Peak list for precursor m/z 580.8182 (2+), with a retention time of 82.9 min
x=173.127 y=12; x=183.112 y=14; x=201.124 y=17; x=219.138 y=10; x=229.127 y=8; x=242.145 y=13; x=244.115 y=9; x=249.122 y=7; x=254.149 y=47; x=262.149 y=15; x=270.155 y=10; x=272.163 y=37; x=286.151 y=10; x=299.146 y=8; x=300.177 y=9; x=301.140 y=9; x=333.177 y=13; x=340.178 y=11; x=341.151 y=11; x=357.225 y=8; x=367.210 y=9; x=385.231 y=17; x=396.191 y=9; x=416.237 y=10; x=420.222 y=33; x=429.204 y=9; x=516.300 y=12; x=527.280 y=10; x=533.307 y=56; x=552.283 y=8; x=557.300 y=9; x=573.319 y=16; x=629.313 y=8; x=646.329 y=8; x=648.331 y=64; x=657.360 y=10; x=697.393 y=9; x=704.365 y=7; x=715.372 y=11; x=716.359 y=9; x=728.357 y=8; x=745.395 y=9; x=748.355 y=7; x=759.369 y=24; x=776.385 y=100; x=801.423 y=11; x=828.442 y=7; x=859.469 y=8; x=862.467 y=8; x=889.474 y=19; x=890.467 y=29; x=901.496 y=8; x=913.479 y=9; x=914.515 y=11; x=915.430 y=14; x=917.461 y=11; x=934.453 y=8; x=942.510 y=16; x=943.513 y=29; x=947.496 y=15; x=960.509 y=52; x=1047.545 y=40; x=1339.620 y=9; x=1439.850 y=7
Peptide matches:
* LSALQDISSAR | high, 99%
Formula: C48H85N15O18; Monoisotopic mass: 1159.6197 Da; Mass error: +1.8 ppm; Matched intensity: 51%; Observed mass: 1159.622 Da
Matched peaks:
| m/z | ion |
|---|---|
| 420.22 | y4+ |
| 533.31 | y5+ |
| 648.33 | y6+ |
| 776.39 | y7+ |
| 889.47 | y8+ |
| 960.51 | y9+ |
| 1047.55 | y10+ |
| 201.12 | b2+ |
| 272.16 | b3+ |
| 828.44 | b8+ |
| 229.13 | y2-NH3+ |
| 759.37 | y7-NH3+ |
| 942.51 | y9-H2O+ |
| 183.11 | b2-H2O+ |
| 254.15 | b3-H2O+ |
| 173.13 | a2+ |

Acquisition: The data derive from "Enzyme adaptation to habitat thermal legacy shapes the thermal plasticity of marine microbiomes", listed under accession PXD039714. Sample conditions: organism: marine sediment microbial community; material: marine sediment proteome. Protein cleavage by trypsin. The peptides were measured on TripleTOF 5600.